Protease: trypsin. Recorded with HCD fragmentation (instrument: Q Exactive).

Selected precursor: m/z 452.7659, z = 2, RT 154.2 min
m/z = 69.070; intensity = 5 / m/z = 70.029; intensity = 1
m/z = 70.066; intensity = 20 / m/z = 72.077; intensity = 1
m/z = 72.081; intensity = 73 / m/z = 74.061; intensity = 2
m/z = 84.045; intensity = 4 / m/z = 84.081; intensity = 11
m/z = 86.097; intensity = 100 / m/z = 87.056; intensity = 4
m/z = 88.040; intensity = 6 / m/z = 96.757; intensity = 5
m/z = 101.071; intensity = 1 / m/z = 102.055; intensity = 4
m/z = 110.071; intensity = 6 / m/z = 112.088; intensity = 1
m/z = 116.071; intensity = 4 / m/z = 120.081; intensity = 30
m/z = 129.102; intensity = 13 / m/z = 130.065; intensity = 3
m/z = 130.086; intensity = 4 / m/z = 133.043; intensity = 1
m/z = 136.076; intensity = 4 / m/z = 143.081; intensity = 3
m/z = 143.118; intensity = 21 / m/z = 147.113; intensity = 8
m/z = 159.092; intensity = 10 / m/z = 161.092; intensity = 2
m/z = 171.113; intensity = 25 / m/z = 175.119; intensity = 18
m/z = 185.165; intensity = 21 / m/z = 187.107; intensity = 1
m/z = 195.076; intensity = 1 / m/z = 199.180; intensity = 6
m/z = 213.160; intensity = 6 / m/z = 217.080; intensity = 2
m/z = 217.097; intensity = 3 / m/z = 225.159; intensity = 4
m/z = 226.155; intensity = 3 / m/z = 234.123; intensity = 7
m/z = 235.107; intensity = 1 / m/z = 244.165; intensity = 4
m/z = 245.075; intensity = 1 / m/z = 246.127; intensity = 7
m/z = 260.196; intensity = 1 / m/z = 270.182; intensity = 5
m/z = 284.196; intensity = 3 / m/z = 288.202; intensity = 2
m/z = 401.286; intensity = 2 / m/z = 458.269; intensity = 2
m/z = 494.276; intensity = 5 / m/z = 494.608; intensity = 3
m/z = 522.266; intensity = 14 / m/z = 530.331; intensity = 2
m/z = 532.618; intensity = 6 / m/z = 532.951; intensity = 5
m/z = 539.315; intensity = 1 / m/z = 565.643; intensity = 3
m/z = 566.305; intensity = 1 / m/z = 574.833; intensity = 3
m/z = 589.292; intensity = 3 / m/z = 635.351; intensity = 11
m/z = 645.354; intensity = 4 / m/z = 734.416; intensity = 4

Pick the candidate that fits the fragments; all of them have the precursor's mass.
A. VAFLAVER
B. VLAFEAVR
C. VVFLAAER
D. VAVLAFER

VAVLAFER, listed as D. Ion types: b and y; matched: 3 for A, 3 for B, 2 for C and 6 for D.

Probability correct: 95%
Fragment matches:
immonium V	72.081
immonium E-H2O	84.045
immonium L/I	86.097
immonium E	102.055
immonium R-NH3	112.088
immonium F	120.081
a2	143.118
b2	171.113
y1	175.119
internal VL-CO	185.165
internal VL	213.160
b3	270.182
internal AVL	284.196
y4	522.266
y5	635.351
y6	734.416